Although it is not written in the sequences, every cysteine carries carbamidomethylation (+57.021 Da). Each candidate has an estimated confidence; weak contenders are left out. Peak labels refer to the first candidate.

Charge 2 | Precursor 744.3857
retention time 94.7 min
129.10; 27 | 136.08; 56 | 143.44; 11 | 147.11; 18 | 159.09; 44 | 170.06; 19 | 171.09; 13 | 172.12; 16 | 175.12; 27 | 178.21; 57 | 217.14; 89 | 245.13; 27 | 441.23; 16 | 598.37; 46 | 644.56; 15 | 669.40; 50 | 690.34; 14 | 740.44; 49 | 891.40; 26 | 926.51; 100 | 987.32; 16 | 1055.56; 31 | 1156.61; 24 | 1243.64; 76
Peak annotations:
159.09 → imm(W)
175.12 → y1
217.14 → a2
245.13 → b2
598.37 → y5
669.40 → y6
740.44 → y7
926.51 → y8
1055.56 → y9
1156.61 → y10
1243.64 → y11
Best match: MISTEWAAPNVLR [firm]
Formula: C66H106N18O19S
Monoisotopic mass: 1486.7602 Da
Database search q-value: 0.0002
Protein: Methanethiol oxidase (SELENBP1, Q13228)
Position in protein: 199-211
Species: Homo sapiens
Measured neutral mass: 1486.757 Da
Order not fixed by the main ion series: M1-I2, P9-L12

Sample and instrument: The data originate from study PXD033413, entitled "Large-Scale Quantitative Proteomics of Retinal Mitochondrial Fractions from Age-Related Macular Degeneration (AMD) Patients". Organism: Homo sapiens. Sample details: material: retinal pigment epithelium, organelle-enriched fraction; clinical group: early AMD (Minnesota Grading System stage 2). Proteins were proteolysed with trypsin. Acquisition was done on Orbitrap Fusion Lumos.